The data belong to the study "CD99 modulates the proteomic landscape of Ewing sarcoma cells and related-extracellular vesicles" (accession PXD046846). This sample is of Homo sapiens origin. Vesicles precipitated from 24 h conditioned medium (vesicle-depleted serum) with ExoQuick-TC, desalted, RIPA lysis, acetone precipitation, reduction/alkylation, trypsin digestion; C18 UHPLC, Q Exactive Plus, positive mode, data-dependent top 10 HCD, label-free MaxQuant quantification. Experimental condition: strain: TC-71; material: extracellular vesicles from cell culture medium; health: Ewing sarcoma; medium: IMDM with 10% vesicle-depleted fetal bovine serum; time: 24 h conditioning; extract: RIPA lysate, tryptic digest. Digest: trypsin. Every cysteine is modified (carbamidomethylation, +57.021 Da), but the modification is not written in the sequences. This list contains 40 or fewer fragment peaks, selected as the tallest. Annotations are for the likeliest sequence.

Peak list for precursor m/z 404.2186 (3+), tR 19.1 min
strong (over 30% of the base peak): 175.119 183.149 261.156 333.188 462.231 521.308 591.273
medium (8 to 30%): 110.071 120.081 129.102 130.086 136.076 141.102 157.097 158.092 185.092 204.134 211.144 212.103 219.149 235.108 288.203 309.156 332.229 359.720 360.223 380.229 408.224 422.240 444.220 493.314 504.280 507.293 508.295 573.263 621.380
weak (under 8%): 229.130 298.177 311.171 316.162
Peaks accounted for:
175.119 → y1
333.188 → y3
462.231 → y4
591.273 → y5
211.144 → b2
422.240 → b4
521.308 → b5
158.092 → y1-17
229.130 → y2-17
316.162 → y3-17
444.220 → y4-18
573.263 → y5-18
504.280 → b5-17
183.149 → a2
493.314 → a5
212.103 → int. PN
309.156 → int. PPN
311.171 → int. PNV
408.224 → int. PPNV
507.293 → int. PPNVV
Proposed peptides:
  LPPNVVEESAR (secure, 99%)
Backbone bonds with an ion: 7 of 10
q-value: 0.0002
Neutral mass: 1209.634 Da